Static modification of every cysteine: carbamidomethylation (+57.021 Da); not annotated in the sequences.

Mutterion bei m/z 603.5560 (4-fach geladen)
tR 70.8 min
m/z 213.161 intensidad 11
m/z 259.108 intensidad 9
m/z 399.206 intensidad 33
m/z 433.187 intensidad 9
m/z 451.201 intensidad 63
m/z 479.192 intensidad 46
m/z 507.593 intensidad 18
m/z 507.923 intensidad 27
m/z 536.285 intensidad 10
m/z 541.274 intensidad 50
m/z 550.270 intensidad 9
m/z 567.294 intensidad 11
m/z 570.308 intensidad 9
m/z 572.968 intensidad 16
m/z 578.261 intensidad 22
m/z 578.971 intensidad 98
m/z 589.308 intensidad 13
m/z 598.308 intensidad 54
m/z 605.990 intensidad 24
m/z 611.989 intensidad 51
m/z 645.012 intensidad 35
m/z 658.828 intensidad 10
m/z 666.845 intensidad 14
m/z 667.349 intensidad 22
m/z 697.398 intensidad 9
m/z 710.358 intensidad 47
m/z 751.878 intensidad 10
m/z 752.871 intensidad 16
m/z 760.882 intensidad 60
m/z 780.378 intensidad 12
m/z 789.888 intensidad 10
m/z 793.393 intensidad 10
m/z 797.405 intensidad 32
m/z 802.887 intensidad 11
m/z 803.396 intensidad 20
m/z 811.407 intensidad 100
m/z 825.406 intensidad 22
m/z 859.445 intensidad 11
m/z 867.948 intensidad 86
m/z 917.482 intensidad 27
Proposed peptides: {"[Gln->pyro-Glu]-QFGYVVLTTSHGILDHEEARR": "very strong, 99%"}
PTMs: cyclisation to pyroglutamate on the N-terminus
Molecular formula: C107H163N31O33
Precursor mass error: -3.3 ppm
Bonds covered: 10 of 20
Measured neutral mass: 2410.195 Da
Matched peaks:
797.405 → y6
399.206 → y6^2
598.308 → y10^2
666.845 → y11^2
710.358 → y12^2
760.882 → y13^2
507.593 → y13^3
811.407 → y14^2
541.274 → y14^3
867.948 → y15^2
578.971 → y15^3
917.482 → y16^2
611.989 → y16^3
645.012 → y17^3
259.108 → b2
479.192 → b4
578.261 → b5
780.378 → y6-17
589.308 → y10-18^2
751.878 → y13-18^2
802.887 → y14-17^2
859.445 → y15-17^2
451.201 → a4
550.270 → a5
213.161 → int. VL
507.923 → y13^3 13C
667.349 → y11^2 13C

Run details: The sample analysed here came from Adineta vaga. Sample details: material: whole animal soluble protein extract. enzyme=trypsin. Acquisition instrument: timsTOF Pro.